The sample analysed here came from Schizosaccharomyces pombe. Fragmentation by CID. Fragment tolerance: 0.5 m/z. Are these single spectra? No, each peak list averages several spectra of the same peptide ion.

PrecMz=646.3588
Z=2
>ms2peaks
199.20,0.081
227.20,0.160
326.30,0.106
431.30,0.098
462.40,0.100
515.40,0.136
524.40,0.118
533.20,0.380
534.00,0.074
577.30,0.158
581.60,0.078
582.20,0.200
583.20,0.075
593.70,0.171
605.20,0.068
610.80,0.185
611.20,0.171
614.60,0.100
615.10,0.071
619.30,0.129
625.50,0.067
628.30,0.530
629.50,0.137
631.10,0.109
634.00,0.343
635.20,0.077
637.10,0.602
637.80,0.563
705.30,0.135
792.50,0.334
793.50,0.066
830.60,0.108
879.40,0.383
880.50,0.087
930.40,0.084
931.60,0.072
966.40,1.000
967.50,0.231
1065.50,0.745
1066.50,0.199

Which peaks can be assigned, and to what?
y4 (462.40) | y5 +D (577.30) | y6 +Q (705.30) | y7 +S (792.50) | y8 +S (879.40) | y9 +S (966.40) | y10 +V (1065.50) | y10++ (533.20) | b2 +LL (227.20) | b3 +V (326.30) | b8 (830.60) | y8-H2O++ (431.30) | y10-H2O++ (524.40) | a2 (199.20) | precursor-H2O++ (637.10) | y7 iso1 (793.50) | y8 iso1 (880.50) | y9 iso1 (967.50) | y10 iso1 (1066.50)

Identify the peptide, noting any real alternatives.
LLVSSSQDTTLK 0.99

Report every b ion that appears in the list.
b2, b3 and b8.

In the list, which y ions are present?
y4, y5, y6, y7, y8, y9 and y10.

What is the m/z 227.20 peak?
The ion at m/z 227.20 is b2, corresponding to the first 2 residues (LL), charge 1+.